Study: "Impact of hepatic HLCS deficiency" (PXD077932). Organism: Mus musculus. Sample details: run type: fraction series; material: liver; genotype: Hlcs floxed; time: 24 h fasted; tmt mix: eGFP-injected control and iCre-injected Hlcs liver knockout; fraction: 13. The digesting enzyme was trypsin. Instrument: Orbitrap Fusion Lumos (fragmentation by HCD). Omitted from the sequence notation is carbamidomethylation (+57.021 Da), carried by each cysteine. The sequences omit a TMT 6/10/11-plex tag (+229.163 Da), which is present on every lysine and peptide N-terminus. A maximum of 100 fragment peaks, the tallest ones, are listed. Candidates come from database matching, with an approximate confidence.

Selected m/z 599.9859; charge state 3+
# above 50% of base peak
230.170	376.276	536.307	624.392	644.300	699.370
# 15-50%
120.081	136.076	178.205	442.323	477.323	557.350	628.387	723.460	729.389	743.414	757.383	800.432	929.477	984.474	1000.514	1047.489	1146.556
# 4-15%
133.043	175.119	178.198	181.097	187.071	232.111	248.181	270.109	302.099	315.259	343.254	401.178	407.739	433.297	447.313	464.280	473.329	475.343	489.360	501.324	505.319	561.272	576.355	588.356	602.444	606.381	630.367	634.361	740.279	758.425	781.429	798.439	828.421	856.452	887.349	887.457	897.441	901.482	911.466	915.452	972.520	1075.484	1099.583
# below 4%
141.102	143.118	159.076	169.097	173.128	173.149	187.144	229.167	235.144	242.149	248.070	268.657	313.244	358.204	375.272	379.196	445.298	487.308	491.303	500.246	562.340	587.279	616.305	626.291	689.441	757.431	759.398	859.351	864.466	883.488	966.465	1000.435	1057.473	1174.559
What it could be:
1) LVN(deam)ADGEAVYCK | 99%
Elemental formula: C73[13C]8H130N16[15N]2O25S; Monoisotopic mass: 1796.9384 Da; Precursor mass error: -1.4 ppm; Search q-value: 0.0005; Protein's organism: Mus musculus; Measured neutral mass: 1796.936 Da; Order not shown by the fragments: none
Annotated peaks: 376.276 (y1) | 699.370 (y3) | 536.307 (y2) | 230.170 (whole tag) | 929.477 (b7) | 800.432 (b6) | 557.350 (b3) | 136.076 (imm(Y)) | 1000.514 (b8) | 743.414 (b5) | 442.323 (b2) | 628.387 (b4) | 343.254 (b1) | 133.043 (imm(C(cam))) | 798.439 (y4) | 901.482 (a7) | 972.520 (a8) | 1099.583 (b9) | 315.259 (a1) | 302.099 (int N(deam)AD) | 911.466 (b7-H2O) | 268.657 (y2^2)